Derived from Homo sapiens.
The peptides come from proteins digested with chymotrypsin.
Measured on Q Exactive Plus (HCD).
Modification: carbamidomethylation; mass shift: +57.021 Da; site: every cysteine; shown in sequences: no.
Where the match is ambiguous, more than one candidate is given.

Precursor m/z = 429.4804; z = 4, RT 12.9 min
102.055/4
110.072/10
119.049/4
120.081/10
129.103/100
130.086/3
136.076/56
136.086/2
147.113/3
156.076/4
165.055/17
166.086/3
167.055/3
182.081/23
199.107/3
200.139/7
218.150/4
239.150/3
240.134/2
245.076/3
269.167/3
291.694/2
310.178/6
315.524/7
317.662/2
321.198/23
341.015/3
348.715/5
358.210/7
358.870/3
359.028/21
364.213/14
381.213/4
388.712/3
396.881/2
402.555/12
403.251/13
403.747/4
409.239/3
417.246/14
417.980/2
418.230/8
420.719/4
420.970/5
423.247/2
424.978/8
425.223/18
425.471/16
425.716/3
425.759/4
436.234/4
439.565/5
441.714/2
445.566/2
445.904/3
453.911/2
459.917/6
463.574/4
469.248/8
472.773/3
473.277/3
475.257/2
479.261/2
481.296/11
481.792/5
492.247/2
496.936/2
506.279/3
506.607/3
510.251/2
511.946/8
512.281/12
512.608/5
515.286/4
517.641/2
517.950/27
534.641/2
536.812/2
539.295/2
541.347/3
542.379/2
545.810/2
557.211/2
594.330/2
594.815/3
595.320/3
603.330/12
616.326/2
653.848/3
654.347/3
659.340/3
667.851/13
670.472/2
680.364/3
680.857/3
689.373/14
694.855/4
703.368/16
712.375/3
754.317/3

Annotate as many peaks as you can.
182.081: y1 +Y | 310.178: y2 +K | 381.213: y3 +A | 510.251: y4 +E | 754.317: y6 +ED | 441.714: y7++ +K | 291.694: b5++ | 348.715: b6++ +N | 417.246: b7++ +H | 481.296: b8++ +K | 321.198: b8+++ | 545.810: b9++ +E | 364.213: b9+++ | 603.330: b10++ +D | 402.555: b10+++ | 667.851: b11++ +E | 445.566: b11+++ | 703.368: b12++ +A | 469.248: b12+++ | 511.946: b13+++ +K | 492.247: y4-H2O | 239.150: b2-NH3 | 120.081: b2-NH3++ | 472.773: b8-NH3++ | 536.812: b9-H2O++ | 594.330: b10-H2O++ | 594.815: b10-NH3++ | 659.340: b11-NH3++ | 694.855: b12-NH3++ | 424.978: parent-H2O++++ | 425.223: parent-NH3++++ | 200.139: int. AK | 245.076: int. ED | 102.055: immonium E | 110.072: immonium H | 136.076: immonium Y | 425.471: parent-NH3++++ isotope | 445.904: b11+++ isotope | 473.277: b8-NH3++ isotope | 512.281: b13+++ isotope | 595.320: b10-NH3++ isotope

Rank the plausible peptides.
- VRGIRNHKEDEAKY [99%]